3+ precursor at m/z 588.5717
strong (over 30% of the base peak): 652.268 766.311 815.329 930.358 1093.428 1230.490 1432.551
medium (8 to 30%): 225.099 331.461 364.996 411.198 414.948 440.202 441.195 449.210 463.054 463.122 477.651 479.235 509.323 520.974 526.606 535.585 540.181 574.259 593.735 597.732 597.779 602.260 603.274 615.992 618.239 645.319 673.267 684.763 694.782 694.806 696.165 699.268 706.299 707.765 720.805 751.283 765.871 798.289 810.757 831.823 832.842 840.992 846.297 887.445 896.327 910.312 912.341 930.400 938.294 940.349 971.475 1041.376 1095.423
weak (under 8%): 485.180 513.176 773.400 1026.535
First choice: TMVSDHYDYSEC(cam)TR 99%
Monoisotopic mass: 1762.6927 Da
Precursor mass error: +0.3 ppm
Intensity explained: 47%
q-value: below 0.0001
Neutral mass: 1762.693 Da
Assigned peaks: 652.268 is y(5), 673.267 is y(10)^2, 707.765 is y(11)-H2O^2, 766.311 is y(12)^2, 815.329 is y(6), 831.823 is y(13)^2, 912.341 is y(7)-H2O, 930.358 is y(7), 1093.428 is y(8), 1230.490 is y(9), 1432.551 is y(11)

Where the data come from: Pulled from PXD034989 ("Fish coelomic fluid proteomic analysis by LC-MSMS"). Proteolysis: trypsin. The measurements were made on timsTOF Pro.